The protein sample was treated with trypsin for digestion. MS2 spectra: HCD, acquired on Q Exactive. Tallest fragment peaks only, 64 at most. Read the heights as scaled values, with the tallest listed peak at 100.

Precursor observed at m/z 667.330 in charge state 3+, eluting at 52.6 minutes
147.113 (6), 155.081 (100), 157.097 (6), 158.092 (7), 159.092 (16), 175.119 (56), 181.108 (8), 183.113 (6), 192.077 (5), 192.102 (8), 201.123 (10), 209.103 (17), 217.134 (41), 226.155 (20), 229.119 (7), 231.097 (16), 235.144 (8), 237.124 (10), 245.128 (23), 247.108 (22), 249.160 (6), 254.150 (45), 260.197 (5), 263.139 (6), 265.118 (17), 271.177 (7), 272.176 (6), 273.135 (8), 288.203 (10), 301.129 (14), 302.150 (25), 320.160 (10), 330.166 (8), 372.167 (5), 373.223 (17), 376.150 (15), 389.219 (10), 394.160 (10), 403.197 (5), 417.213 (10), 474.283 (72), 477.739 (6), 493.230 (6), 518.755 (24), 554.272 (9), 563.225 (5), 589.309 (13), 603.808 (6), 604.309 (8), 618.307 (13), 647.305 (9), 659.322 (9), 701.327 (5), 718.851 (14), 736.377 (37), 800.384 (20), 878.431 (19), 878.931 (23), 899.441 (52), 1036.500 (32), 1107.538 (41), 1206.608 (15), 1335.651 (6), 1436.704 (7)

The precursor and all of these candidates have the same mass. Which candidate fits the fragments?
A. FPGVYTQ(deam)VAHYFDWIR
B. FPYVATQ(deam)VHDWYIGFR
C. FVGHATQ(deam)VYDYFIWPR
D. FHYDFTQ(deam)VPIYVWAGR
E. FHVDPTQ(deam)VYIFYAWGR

A, peptide FPGVYTQ(deam)VAHYFDWIR.

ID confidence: confident
Labelled peaks: 155.081 -> internal PG | 157.097 -> internal GV | 158.092 -> y1-NH3 | 159.092 -> immonium W | 175.119 -> y1 | 181.108 -> internal AH-CO | 201.123 -> internal Q(deam)V-CO | 209.103 -> internal AH | 217.134 -> a2 | 229.119 -> internal Q(deam)V | 231.097 -> internal TQ(deam) | 235.144 -> internal VY-CO | 237.124 -> internal YT-CO | 245.128 -> b2 | 247.108 -> internal YT-H2O | 254.150 -> internal PGV | 263.139 -> internal VY | 265.118 -> internal YT | 271.177 -> y2-NH3 | 273.135 -> internal HY-CO | 288.203 -> y2 | 301.129 -> internal HY | 302.150 -> b3 | 320.160 -> internal GVY | 330.166 -> internal TQ(deam)V | 372.167 -> internal AHY | 376.150 -> internal YTQ(deam)-H2O | 394.160 -> internal YTQ(deam) | 417.213 -> internal PGVY | 474.283 -> y3 | 493.230 -> internal VYTQ(deam) | 518.755 -> y7^2 | 554.272 -> y8^2 | 563.225 -> internal HYFD | 589.309 -> y4 | 603.808 -> y9^2 | 618.307 -> y15^3 | 647.305 -> internal PGVYTQ(deam) | 659.322 -> y10-H2O^2 | 718.851 -> y11^2 | 736.377 -> y5 | 800.384 -> y12^2 | 878.431 -> y14^2 | 878.931 -> y14^2 M+1 | 899.441 -> y6 | 1036.500 -> y7 | 1107.538 -> y8 | 1206.608 -> y9 | 1335.651 -> y10 | 1436.704 -> y11